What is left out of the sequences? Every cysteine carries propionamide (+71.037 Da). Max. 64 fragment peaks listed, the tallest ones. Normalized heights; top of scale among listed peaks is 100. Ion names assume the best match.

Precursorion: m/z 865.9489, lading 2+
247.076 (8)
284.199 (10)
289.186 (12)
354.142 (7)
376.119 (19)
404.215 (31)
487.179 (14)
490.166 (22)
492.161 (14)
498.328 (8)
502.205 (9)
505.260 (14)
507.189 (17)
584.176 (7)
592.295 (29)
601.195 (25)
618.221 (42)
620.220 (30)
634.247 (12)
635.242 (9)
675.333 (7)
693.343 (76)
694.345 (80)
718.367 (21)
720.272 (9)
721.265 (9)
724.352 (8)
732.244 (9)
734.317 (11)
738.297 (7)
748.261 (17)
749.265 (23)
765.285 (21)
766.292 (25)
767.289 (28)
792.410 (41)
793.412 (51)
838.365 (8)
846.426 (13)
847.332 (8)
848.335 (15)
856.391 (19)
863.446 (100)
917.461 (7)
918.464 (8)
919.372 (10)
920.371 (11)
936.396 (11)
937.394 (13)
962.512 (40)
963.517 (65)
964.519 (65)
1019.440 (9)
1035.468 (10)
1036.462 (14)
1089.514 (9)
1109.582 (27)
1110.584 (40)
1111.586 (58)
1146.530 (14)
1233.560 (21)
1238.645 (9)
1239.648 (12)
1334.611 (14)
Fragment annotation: 718.37 y7; 846.43 y8; 917.46 y9; 1089.51 y11; 1146.53 y12; 1233.56 y13; 1334.61 y14; 724.35 y15(2+); 284.20 b3; 498.33 b5; 918.46 y9 M+1
Sequence: IAVLTSGGDAQGMNAAVR
Probability: 0.90
Calculated mass: 1729.8781 Da; Precursor mass error: +3.0 ppm; Cleavages seen: 8 of 17; Protein: ATP-dependent 6-phosphofructokinase, muscle type (PFKM, P08237); Taxon: Homo sapiens; Neutral mass: 1729.883 Da; Residues whose order the peaks leave open: I1-V3, G8-D9, G12-R18

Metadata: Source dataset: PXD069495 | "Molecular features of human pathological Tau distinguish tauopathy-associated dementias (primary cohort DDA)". The specimen is from Homo sapiens. Experimental condition: material: cerebral cortex; clinical group: Alzheimer disease; extract: sarkosyl-insoluble fraction. The digesting enzyme was trypsin. The peptides were measured on timsTOF Pro.